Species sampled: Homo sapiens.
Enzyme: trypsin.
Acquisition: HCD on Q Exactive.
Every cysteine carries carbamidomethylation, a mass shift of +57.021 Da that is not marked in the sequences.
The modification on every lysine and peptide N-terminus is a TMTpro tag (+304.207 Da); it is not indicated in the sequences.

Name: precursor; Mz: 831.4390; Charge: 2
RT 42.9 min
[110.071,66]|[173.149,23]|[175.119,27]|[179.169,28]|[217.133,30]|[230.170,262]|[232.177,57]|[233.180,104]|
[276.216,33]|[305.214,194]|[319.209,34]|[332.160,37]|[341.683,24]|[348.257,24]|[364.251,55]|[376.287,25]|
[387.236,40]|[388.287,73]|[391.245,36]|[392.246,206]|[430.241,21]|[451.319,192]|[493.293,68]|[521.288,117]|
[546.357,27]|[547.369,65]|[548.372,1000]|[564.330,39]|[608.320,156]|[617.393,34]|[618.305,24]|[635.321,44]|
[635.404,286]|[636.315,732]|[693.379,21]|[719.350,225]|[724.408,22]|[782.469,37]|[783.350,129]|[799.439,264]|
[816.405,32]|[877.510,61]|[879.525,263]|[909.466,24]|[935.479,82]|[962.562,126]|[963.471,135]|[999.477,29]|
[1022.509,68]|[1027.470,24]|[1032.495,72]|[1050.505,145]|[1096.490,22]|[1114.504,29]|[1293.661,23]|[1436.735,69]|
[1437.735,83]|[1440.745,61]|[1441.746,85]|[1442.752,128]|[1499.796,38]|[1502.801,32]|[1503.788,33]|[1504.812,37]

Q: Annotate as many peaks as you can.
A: y1 (451.319), y2 (548.372), y3 (635.404), y4 (782.469), y5 (879.525), b1 (392.246), b2 (521.288), b3 (636.315), b4 (783.350), b6 (1027.470), b7 (1114.504), y3-H2O (617.393), y6-CH4SO (962.562), b3-H2O (618.305), b4-CH4SO (719.350), b5-CH4SO (816.405), b6-CH4SO (963.471), b7-CH4SO (1050.505), b7-H2O (1096.490), a1 (364.251), a2 (493.293), a3 (608.320), a6 (999.477), prec-CH4SO²⁺ (799.439), int. PFS (332.160), cleaved tag (305.214)

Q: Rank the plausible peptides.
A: {"SEDM[+15.9949]PFSPK": 0.99}